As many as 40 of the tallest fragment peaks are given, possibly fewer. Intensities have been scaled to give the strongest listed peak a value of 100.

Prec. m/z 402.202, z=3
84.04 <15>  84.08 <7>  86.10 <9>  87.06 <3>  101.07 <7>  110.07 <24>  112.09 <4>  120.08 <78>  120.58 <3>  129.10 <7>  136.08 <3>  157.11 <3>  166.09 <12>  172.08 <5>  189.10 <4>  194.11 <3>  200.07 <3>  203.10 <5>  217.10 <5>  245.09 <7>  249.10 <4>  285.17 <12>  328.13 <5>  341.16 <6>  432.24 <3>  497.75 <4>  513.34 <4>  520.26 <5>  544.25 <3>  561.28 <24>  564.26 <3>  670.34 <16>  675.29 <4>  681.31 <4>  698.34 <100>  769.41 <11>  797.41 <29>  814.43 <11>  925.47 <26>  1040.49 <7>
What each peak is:
84.04 immonium E-H2O
87.06 immonium N
101.07 immonium Q
110.07 immonium H
112.09 immonium R-NH3
120.08 immonium F
166.09 y1
285.17 b2
341.16 b5-NH3++
432.24 b3
520.26 b8++
544.25 b4-NH3
561.28 b4
670.34 a5
681.31 b5-NH3
698.34 b5
769.41 a6
797.41 b6
925.47 b7
Top hit: RQFEHVQNF
Certainty: very high, 99%
PTMs: none
Molecular formula: C54H77N17O15
Share of listed intensity explained: 79%
Source protein: Tripartite motif-containing protein 66 (TRIM66, O15016)
Protein's organism: Homo sapiens
Precursor neutral mass: 1203.584 Da
Residues whose order the peaks leave open: R1-Q2

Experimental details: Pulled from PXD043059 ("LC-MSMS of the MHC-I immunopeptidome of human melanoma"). The material is from Homo sapiens. Recorded for this sample: extract: MHC class I immunoprecipitated peptides. Keep in mind that nobody digested this sample with a protease before measuring it. The mass spectrometer used for acquisition was orbitrap.